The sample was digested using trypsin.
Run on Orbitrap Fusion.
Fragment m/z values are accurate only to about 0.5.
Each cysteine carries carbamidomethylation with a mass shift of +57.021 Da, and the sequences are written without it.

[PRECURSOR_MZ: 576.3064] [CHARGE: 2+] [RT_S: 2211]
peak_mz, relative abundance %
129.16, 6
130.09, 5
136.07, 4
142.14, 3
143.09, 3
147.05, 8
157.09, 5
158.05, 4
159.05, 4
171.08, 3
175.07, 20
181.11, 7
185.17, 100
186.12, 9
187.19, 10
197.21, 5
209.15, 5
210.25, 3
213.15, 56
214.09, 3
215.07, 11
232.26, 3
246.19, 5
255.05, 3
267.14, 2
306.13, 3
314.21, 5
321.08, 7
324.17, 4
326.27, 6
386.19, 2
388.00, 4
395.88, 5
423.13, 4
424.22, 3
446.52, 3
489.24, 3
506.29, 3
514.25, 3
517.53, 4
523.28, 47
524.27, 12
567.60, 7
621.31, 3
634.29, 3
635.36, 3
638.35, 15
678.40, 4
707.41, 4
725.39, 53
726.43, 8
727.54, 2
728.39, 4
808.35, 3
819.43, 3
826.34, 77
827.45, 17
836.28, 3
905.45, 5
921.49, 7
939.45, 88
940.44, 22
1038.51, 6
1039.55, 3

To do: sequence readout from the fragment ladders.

At charge 2+, a precursor m/z of 576.3064 gives a neutral mass of 1150.598 Da.

y series read C-terminus first; origin at water plus a proton (19.018):
y1 175.07: +156.05 = R
y? 523.28: +348.21 = a gap that this step does not resolve
y? 638.35: +115.07 = D
y? 725.39: +87.04 = S
y? 826.34: +100.95 = T
y? 939.45: +113.11 = L/I
y? 1038.51: +99.06 = V
From the last y ion to the whole peptide (MH+): 113.10 = L/I

Here is the b series, read from the N-terminus and starting from a proton (1.007):
b2 213.15: +212.14 = a gap that could be D + P, or L/I + V
b3 326.27: +113.12 = L/I
b5 514.25: +187.98 = a gap that could be G + M, or S + T

That gives LVLTSD<gap 348.21>R; these steps do not settle the rest. L = Leu or Ile.

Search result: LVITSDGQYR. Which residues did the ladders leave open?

GQY weighs 348.143, for the gap of 348.21.
The whole peptide comes to 1150.598 Da, against 1150.598 measured.

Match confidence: 0.99
Interpreted peaks: imm Y 136.07; y1-18 157.09; y1 175.07; a2 185.17; b2 213.15; b3 326.27; y4-17 506.29; b5 514.25; y4 523.28; y4 iso1 524.27; y5-17 621.31; y5 638.35; y6 725.39; y6 iso1 726.43; y7-18 808.35; y7 826.34; y7 iso1 827.45; y8-18 921.49; y8 939.45; y8 iso1 940.44; y9 1038.51; y9 iso1 1039.55